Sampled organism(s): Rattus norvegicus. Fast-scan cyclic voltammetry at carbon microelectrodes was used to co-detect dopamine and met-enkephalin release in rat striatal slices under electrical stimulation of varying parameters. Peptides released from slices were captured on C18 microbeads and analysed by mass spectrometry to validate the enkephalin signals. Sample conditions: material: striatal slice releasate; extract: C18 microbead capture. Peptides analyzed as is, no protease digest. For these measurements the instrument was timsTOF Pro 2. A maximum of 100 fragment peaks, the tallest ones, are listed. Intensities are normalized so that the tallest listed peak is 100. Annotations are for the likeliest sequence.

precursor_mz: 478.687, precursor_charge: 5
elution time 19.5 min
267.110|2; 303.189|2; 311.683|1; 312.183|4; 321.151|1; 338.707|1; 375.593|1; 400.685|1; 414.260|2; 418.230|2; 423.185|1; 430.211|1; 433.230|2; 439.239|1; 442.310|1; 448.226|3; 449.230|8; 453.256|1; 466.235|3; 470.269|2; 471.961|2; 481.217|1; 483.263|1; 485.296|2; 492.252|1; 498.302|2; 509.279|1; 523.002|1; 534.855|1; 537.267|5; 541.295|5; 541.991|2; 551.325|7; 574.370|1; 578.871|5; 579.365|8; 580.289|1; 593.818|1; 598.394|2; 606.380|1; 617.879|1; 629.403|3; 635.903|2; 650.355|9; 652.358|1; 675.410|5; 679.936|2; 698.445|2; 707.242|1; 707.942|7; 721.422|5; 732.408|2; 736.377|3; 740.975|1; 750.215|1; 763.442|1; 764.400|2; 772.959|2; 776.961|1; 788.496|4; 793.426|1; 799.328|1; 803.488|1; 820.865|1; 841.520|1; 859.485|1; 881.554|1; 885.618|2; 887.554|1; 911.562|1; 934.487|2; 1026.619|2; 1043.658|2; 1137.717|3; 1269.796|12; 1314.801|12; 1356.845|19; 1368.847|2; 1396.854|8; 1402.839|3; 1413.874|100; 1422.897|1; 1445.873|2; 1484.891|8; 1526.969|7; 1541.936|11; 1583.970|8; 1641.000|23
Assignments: 574.37 y5 | 675.41 y6 | 788.50 y7 | 887.55 y8 | 1043.66 y9 | 578.87 y10^2+ | 1269.80 y11 | 1356.85 y12 | 1413.87 y13 | 471.96 y13^3+ | 1526.97 y14 | 1583.97 y15 | 1641.00 y16 | 267.11 b2 | 466.24 b4 | 650.36 b6 | 1026.62 y9-NH3 | 1396.85 y13-NH3 | 698.45 y13-H2O^2+ | 448.23 b4-H2O | 732.41 b7-NH3 | 1484.89 b15-H2O
Peptide candidates:
1. HEKALAVGGLGSIIRVLTARKTV | firm
Mods: none
Chemical formula: C106H189N33O29
Calculated mass: 2388.4329 Da
Explained intensity: 59%
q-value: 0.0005
Order not shown by the fragments: H1-E2, K3-A4, L5-A6, A19-V23